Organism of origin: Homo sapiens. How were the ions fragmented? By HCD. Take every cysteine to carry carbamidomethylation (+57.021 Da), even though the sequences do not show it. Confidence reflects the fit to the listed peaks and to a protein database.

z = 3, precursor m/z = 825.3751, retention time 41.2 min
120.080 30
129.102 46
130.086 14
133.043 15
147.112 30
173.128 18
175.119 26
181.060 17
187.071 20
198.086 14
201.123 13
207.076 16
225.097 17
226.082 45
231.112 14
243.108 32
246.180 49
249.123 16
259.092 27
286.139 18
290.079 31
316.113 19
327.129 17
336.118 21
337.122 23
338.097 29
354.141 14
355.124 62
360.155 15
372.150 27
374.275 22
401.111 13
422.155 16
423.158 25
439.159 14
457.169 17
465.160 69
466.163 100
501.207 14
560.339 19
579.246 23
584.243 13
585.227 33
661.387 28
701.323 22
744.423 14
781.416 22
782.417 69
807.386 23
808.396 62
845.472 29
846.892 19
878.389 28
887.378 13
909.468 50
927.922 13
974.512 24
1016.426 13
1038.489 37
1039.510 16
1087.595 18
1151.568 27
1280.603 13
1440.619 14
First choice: QNEFTVGEECELETM[Oxidation]TGEKVK, 99%
Formula: C102H164N26O41S2
Error: +1.9 ppm
Explained intensity: 44%
Bonds covered: 10 of 20
From protein: Fatty acid-binding protein, liver (FABP1, P07148)
Protein positions: 60-80
Neutral mass: 2473.103 Da
Peaks accounted for: {"120.080": "imm(F)", "129.102": "y1-H2O", "130.086": "y1-NH3", "133.043": "imm(C(cam))", "147.112": "y1", "225.097": "b2-H2O", "226.082": "b2-NH3", "243.108": "b2", "246.180": "y2", "286.139": "internal-VGE", "316.113": "internal-GEE", "354.141": "b3-H2O", "355.124": "b3-NH3", "372.150": "b3", "374.275": "y3", "501.207": "b4-H2O", "560.339": "y5", "661.387": "y6", "701.323": "b6-H2O", "744.423": "y7-CH4SO", "845.472": "y8-CH4SO", "878.389": "y15++", "887.378": "b8-H2O", "909.468": "y8", "927.922": "y16++", "974.512": "y9-CH4SO", "1016.426": "b9-H2O", "1087.595": "y10-CH4SO"}